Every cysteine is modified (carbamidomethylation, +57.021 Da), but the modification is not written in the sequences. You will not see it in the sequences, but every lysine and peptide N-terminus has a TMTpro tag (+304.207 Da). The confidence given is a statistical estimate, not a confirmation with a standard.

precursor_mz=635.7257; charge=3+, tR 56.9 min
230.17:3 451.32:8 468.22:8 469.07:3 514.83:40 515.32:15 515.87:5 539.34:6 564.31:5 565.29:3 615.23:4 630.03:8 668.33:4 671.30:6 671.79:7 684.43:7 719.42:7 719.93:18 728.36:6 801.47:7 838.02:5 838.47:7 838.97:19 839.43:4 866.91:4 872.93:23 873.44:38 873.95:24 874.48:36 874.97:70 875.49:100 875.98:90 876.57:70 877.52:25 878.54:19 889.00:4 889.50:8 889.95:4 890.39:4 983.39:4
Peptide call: YAGKPSELK (90%)
Mods: only the fixed ones | Molecular formula: C69[13C]21H148N14[15N]6O23 | Calculated mass: 1904.1553 Da | Mass error: -0.0 ppm | Explained intensity: 13% | Bond coverage: 5 of 8 | Measured neutral mass: 1904.155 Da | Order taken from the database: G3-K4, P5-E7
Ions assigned: 451.32 y(1)+, 468.22 b(1)+, 469.07 b(1)+ 13C, 514.83 b(4)++, 539.34 b(2)+, 564.31 y(2)+, 671.30 b(7)++, 719.93 y(8)++

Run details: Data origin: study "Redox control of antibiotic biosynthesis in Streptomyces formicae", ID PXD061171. In terms of species, the sample is from Streptomyces formicae. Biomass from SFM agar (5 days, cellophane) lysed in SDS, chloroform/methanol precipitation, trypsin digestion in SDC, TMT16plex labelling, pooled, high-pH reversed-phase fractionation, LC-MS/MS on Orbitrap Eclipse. Conditions of this sample: material: whole-cell biomass; medium: SFM agar; time: 5 days growth. The proteins had been digested by trypsin. The peptide ions were fragmented by CID; the mass spectrometer was Orbitrap Eclipse. Expect fragment mass errors of up to 0.5 m/z.